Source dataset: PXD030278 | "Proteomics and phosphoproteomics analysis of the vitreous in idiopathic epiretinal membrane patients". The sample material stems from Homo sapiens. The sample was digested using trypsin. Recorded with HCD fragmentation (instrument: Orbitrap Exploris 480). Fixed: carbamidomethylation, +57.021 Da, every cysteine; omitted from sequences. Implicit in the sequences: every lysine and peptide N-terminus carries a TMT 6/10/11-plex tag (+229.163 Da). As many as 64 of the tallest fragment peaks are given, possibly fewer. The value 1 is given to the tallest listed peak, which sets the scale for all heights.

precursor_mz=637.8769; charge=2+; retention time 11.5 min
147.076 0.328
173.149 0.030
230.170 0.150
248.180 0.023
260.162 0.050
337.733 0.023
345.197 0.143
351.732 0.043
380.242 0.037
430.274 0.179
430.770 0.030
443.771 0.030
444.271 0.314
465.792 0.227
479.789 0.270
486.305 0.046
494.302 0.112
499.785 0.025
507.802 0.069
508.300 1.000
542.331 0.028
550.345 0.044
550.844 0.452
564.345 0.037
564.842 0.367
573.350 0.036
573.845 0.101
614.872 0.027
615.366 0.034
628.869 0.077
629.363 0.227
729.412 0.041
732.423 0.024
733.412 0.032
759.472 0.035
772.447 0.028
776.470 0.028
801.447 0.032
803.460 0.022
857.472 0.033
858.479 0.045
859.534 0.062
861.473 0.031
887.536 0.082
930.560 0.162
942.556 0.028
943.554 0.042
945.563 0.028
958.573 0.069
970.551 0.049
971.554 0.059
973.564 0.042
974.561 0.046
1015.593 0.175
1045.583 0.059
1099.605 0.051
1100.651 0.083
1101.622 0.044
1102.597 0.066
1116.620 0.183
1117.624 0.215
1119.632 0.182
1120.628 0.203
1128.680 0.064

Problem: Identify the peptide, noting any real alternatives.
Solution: DKGQAGLQ
Est. probability: 98%

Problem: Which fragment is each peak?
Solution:
y1	147.076
y2	260.162
y7	930.560
b1	345.197
b3	759.472
b4	887.536
b4++	444.271
b5	958.573
b5++	479.789
b6	1015.593
b6++	508.300
b7	1128.680
b7++	564.842
b6-NH3++	499.785
a4	859.534
precursor-H2O++	628.869
precursor-NH3++	629.363
cleaved tag	230.170